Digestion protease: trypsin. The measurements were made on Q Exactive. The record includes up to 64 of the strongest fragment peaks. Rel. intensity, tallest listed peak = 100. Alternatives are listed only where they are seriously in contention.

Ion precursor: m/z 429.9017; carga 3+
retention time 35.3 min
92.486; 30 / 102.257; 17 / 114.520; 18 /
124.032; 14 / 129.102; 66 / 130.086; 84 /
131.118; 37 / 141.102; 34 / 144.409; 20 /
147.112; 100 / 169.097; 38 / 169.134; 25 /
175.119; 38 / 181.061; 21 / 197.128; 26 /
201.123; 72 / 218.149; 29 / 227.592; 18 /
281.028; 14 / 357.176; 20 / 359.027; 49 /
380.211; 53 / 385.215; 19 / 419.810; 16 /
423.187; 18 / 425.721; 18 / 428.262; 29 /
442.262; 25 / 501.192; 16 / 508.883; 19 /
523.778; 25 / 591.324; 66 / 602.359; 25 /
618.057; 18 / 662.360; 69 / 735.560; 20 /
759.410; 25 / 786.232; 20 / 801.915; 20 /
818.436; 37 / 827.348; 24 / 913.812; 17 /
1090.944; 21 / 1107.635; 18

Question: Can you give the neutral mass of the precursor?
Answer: The value is 1286.683 Da, the product of (m/z − 1.00728) and 3.

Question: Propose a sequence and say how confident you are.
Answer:
1. LQDLTDRDLAK - 99%

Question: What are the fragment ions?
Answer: 129.10 [y1-H2O] | 130.09 [y1-NH3] | 147.11 [y1] | 201.12 [y2-NH3] | 218.15 [y2] | 357.18 [b3] | 523.78 [y9^2+] | 602.36 [y5] | 818.44 [y7]

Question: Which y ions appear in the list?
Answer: y1, y2, y5, y7 and y9.

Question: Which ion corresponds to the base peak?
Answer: Identity of m/z 147.112: y1 - the last residue (K), charge 1+.